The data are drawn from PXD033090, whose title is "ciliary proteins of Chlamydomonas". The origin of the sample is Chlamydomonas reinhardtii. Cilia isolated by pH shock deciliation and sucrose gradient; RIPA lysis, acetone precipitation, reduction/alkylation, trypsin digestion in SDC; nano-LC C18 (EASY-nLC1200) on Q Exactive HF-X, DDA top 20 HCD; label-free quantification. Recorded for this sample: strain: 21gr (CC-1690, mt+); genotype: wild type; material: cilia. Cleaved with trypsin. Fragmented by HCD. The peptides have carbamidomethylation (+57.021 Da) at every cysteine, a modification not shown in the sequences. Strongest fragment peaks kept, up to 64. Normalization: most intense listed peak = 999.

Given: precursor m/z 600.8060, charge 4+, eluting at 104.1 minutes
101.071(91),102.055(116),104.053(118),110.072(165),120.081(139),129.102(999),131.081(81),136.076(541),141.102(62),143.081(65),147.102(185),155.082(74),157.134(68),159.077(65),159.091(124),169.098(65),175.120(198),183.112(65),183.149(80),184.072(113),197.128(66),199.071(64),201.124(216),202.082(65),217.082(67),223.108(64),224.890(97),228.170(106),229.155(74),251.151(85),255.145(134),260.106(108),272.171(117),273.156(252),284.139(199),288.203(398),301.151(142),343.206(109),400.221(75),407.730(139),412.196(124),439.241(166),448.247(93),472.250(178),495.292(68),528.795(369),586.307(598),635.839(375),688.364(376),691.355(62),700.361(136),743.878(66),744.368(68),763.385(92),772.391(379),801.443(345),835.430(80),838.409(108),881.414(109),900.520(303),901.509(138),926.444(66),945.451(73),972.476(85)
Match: VKPWQSMGSEVDIEEASVRPR (0.99)
Elemental formula: C103H166N30O34S; Calculated mass: 2399.1903 Da; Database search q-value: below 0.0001; Measured neutral mass: 2399.195 Da
Peaks accounted for: Q immonium at 101.071 | E immonium at 102.055 | M immonium at 104.053 | W immonium at 159.091 | y(1) at 175.120 | b(2) at 228.170 | y(2)-NH3 at 255.145 | y(2) at 272.171 | y(6)++ at 343.206 | y(7)++ at 407.730 | internal PWQ at 412.196 | y(8)++ at 472.250 | y(9)++ at 528.795 | y(10)++ at 586.307 | y(11)++ at 635.839 | y(12)-H2O++ at 691.355 | y(12)++ at 700.361 | y(13)++ at 743.878 | y(14)-H2O++ at 763.385 | y(14)++ at 772.391 | y(16)++ at 881.414 | y(17)++ at 945.451